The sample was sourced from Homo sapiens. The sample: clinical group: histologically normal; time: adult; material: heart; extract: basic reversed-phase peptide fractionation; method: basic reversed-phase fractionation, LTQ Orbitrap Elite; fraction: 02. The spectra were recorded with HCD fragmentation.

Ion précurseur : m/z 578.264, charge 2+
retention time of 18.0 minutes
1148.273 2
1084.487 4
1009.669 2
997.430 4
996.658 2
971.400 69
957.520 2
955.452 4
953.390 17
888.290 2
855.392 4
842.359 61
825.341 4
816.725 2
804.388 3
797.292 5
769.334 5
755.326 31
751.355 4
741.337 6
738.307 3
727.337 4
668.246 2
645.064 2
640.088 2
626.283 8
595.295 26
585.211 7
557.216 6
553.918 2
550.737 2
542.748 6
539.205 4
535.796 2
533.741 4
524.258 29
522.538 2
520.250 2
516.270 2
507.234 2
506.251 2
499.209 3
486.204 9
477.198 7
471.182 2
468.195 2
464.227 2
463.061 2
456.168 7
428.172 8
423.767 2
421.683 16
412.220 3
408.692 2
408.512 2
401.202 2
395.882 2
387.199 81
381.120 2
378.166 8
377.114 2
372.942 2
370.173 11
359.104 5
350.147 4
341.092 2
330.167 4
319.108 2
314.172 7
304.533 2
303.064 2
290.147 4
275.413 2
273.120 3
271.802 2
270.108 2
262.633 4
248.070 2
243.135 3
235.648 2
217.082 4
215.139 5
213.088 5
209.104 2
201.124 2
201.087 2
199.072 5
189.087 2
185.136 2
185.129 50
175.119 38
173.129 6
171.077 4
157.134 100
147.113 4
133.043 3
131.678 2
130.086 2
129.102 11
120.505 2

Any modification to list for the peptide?
Yes (carbamidomethylation on C5).

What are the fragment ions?
* 175.119 = y1 +R
* 290.147 = y2 +D
* 387.199 = y3 +P
* 524.258 = y4 +H
* 595.295 = y5 +A
* 755.326 = y6 +C(cam)
* 378.166 = y6++
* 842.359 = y7 +S
* 421.683 = y7++
* 971.400 = y8 +E
* 486.204 = y8++
* 1084.487 = y9 +L
* 542.748 = y9++
* 185.129 = b2 +AL
* 314.172 = b3 +E
* 401.202 = b4 +S
* 769.334 = b7 +C(cam)AH
* 273.120 = y2-NH3
* 370.173 = y3-NH3
* 506.251 = y4-H2O
* 507.234 = y4-NH3
* 738.307 = y6-NH3
* 953.390 = y8-H2O
* 477.198 = y8-H2O++
* 533.741 = y9-H2O++
* 157.134 = a2
* 741.337 = a7
* 189.087 = int ES-CO
* 199.072 = int ES-H2O
* 209.104 = int AH
* 213.088 = int PD
* 215.139 = int LE-CO
* 217.082 = int ES
* 243.135 = int LE
* 248.070 = int SC(cam)
* 319.108 = int SC(cam)A
* 330.167 = int LES
* 350.147 = int HPD
* 359.104 = int ESC(cam)-H2O
* 377.114 = int ESC(cam)
* 456.168 = int SC(cam)AH
* 133.043 = C(cam) immonium

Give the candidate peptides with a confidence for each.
{"ALESC(cam)AHPDR": 0.99}

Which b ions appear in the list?
b2, b3, b4 and b7.

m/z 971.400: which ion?
m/z 971.400 = y8; the last 8 residues (ESCAHPDR), charge 1+.

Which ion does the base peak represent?
m/z 157.134 is identified as a2, representing the first 2 residues (AL), charge 1+, minus CO.

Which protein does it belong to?
Protein-cysteine N-palmitoyltransferase HHAT-like protein (HHATL, Q9HCP6), residues 191 to 200.